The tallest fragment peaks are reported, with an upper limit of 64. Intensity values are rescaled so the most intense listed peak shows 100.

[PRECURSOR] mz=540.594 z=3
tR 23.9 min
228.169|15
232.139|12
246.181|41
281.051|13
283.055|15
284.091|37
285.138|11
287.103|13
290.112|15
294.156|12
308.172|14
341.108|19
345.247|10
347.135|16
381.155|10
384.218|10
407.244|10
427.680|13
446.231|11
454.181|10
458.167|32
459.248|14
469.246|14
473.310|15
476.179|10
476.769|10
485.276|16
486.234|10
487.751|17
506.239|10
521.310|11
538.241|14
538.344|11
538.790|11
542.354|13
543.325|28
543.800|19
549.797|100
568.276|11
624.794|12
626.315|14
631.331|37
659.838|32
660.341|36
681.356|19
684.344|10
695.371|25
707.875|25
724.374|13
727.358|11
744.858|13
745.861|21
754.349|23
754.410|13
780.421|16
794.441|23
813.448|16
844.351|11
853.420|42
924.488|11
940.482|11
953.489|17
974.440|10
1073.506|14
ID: EGDGYERPNEGAVVK [99%]
PTMs: none; Elemental formula: C68H106N20O26; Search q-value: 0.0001; Neutral mass: 1618.760 Da; Residues the ladder does not order: G2-D3, P8-E10, G11-A12, V14-K15
Peak annotations: 228.169 is y2-18 | 246.181 is y2 | 284.091 is b3-18 | 341.108 is b4-18 | 345.247 is y3 | 473.310 is y5 | 476.769 is y9-17^2 | 485.276 is y9^2 | 549.797 is y10^2 | 631.331 is y11^2 | 659.838 is y12^2 | 660.341 is y12^2 isotope | 745.861 is y14^2 | 813.448 is y8

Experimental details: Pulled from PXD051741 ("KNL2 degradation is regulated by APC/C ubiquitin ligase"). The biological material was derived from Arabidopsis thaliana. The peptides result from digestion with trypsin. Instrument: maXis.